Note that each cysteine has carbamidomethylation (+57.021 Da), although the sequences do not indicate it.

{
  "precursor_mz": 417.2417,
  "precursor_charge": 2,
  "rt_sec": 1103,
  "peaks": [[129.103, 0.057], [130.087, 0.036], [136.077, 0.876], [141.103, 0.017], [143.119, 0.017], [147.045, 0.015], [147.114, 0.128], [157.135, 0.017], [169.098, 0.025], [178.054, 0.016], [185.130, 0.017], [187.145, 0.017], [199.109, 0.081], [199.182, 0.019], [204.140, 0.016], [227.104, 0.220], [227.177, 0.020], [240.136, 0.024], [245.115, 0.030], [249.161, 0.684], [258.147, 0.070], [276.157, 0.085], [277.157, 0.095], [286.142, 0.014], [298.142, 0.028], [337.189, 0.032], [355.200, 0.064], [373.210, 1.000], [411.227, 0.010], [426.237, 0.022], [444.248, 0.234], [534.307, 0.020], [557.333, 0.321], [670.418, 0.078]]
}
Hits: {"YILAPEK": "99%"}
Mods: none
Precursor mass error: -0.7 ppm
Explained intensity: 95%
Backbone bonds with an ion: 6 of 6
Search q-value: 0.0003
Neutral mass: 832.469 Da
Order taken from the database: none
Fragment annotation: {"147.114": "y1 +K", "276.157": "y2 +E", "373.210": "y3 +P", "444.248": "y4 +A", "557.333": "y5 +L", "670.418": "y6 +I", "277.157": "b2 +YI", "129.103": "y1-H2O", "130.087": "y1-NH3", "258.147": "y2-H2O", "355.200": "y3-H2O", "426.237": "y4-H2O", "249.161": "a2", "141.103": "int AP-CO", "157.135": "int LA-CO", "169.098": "int AP", "185.130": "int LA", "199.109": "int PE-CO", "199.182": "int IL-CO", "227.104": "int PE", "227.177": "int IL", "298.142": "int APE", "411.227": "int LAPE", "136.077": "Y immonium"}

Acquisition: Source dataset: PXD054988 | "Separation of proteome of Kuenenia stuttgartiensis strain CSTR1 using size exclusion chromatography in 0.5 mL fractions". Derived from Candidatus Kuenenia stuttgartensis. Proteolytic enzyme: trypsin. Recorded with HCD fragmentation (instrument: Orbitrap Fusion).